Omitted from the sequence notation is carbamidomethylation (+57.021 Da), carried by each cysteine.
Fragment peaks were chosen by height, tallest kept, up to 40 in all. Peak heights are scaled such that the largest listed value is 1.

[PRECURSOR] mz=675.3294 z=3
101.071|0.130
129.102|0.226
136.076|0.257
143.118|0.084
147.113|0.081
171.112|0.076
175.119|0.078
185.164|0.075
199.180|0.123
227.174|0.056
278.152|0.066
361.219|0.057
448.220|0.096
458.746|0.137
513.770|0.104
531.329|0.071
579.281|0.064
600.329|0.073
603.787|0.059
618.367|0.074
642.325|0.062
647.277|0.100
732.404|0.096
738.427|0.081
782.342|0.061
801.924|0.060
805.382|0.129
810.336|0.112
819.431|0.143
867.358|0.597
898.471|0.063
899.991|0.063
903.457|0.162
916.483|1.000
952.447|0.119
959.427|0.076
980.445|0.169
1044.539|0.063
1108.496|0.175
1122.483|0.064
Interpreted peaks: 101.07 -> imm Q | 136.08 -> imm Y | 143.12 -> internal GL-CO | 171.11 -> internal GL | 175.12 -> y(1) | 361.22 -> y(3) | 458.75 -> y(9)^2 | 513.77 -> y(10)-H2O^2 | 531.33 -> y(5) | 647.28 -> b(7) | 732.40 -> y(7) | 782.34 -> a(8) | 810.34 -> b(8) | 819.43 -> y(8) | 867.36 -> b(9) | 898.47 -> y(9)-H2O | 916.48 -> y(9) | 952.45 -> a(10) | 980.45 -> b(10) | 1044.54 -> y(10) | 1108.50 -> b(11)
Peptide: DRGGSSSYGLQPSNSAVVSR
Probability: 99%
Modified residues: none
Chemical formula: C82H134N28O32
Monoisotopic mass: 2022.9719 Da
Precursor error: -2.7 ppm
Intensity explained: 69%
Neutral mass: 2022.966 Da
Order not shown by the fragments: D1-S7, N14-S15, A16-V17, V18-S19

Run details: The biological material was derived from Homo sapiens. Recorded for this sample: material: cell line; strain: PEO4. Protease used: trypsin. Method used for fragmentation: HCD.